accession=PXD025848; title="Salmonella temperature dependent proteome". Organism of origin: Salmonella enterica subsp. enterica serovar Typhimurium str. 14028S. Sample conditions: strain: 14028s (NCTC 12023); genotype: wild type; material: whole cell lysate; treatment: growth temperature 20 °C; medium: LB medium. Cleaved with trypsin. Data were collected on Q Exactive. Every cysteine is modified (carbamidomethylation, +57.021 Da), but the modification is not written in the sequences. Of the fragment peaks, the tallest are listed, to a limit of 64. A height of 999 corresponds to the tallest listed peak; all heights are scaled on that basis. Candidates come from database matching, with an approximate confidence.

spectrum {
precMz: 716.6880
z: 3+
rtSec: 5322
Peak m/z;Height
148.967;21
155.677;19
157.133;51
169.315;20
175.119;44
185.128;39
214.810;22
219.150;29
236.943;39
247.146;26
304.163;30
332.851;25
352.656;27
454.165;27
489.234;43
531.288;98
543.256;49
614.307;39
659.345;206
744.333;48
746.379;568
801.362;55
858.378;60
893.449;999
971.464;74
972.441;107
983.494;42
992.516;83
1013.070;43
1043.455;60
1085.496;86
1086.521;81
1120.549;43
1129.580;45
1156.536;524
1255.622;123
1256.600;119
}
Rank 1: LANDSHYGLGGAVFSQNIER, almost certain
Monoisotopic mass: 2147.0396 Da
Precursor error: +1.2 ppm
Bonds covered: 12 of 19
Neutral mass: 2147.042 Da
Ions assigned: 157.133 a2; 175.119 y1; 185.128 b2; 219.150 internal VF-CO; 247.146 internal VF; 304.163 y2; 454.165 internal NDSH; 531.288 y4; 543.256 b11(2+); 659.345 y5; 746.379 y6; 801.362 b7; 858.378 b8; 893.449 y7; 971.464 b9; 992.516 y8; 1085.496 b11; 1156.536 b12; 1255.622 b13